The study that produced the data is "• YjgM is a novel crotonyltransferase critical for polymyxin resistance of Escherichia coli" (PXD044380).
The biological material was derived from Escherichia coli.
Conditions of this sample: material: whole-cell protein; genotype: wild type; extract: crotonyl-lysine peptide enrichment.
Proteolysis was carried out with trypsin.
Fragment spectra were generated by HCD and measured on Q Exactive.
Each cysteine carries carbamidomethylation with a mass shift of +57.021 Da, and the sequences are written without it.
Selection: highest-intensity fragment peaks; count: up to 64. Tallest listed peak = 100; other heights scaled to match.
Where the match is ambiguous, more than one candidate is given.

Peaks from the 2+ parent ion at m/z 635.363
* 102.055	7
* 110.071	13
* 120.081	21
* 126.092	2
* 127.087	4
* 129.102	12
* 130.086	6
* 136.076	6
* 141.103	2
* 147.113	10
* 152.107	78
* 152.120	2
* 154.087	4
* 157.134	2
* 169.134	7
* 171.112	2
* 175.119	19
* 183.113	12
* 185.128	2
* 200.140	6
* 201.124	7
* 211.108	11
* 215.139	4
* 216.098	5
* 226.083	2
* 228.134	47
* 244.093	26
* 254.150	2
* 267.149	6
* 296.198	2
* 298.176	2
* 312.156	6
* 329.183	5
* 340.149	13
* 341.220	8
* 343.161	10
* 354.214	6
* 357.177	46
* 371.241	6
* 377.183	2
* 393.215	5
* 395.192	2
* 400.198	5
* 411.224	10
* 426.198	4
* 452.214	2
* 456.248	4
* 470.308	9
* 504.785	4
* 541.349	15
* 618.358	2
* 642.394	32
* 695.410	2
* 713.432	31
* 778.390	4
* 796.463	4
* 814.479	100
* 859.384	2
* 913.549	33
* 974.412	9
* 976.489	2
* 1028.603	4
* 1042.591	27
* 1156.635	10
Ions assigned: 175.119 (y1+), 371.241 (y2+), 470.308 (y3+), 541.349 (y4+), 642.394 (y5+), 713.432 (y6+), 814.479 (y7+), 913.549 (y8+), 1042.591 (y9+), 1156.635 (y10+), 228.134 (b2+), 357.177 (b3+), 456.248 (b4+), 354.214 (y2-NH3+), 796.463 (y7-H2O+), 211.108 (b2-NH3+), 340.149 (b3-NH3+), 200.140 (a2+), 329.183 (a3+), 171.112 (internal AV), 183.113 (internal VT-H2O), 201.124 (internal VT), 216.098 (internal NE-CO), 226.083 (internal NE-H2O), 244.093 (internal NE), 296.198 (internal VK[+68.0262]), 343.161 (internal NEV), 102.055 (E immonium)
Rank 1: INEVTATAVK[+68.0262]R
ID confidence: 0.99
Calculated monoisotopic mass: 1268.7089 Da
Explained intensity: 66%
Taxon: Escherichia coli
Neutral mass: 1268.711 Da